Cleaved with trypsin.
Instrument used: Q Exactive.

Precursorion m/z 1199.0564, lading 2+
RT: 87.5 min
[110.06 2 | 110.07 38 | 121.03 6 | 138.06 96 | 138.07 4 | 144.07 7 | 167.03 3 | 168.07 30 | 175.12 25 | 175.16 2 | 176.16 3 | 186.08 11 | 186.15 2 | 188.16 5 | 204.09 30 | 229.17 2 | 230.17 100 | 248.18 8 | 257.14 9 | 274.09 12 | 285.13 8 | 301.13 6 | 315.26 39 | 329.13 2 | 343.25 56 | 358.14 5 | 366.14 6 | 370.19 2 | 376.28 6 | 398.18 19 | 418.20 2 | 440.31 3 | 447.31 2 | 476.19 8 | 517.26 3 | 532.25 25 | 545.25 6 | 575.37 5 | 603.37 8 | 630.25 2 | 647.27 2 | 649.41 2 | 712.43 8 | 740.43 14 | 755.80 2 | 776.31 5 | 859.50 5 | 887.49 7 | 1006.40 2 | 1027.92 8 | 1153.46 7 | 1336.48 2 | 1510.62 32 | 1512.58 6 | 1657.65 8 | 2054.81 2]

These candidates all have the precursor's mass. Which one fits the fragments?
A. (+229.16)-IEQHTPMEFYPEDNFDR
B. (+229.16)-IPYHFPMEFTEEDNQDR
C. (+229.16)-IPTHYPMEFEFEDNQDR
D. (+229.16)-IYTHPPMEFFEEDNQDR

B, peptide (+229.16)-IPYHFPMEFTEEDNQDR.

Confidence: 0.99
Labelled peaks: 110.07 = Imm-H, 175.12 = y(1), 230.17 = whole tag, 257.14 = int HF-CO, 285.13 = int HF, 301.13 = int YH, 315.26 = a(1), 343.25 = b(1), 358.14 = int PME, 398.18 = int PYH, 418.20 = y(3), 440.31 = b(2), 532.25 = y(4), 545.25 = int PYHF, 575.37 = a(3), 603.37 = b(3), 630.25 = y(5)-NH3, 647.27 = y(5), 712.43 = a(4), 740.43 = b(4), 755.80 = y(12)^2, 776.31 = y(6), 859.50 = a(5), 887.49 = b(5), 1006.40 = y(8), 1027.92 = y(16)^2, 1153.46 = y(9), 1510.62 = y(12), 1657.65 = y(13)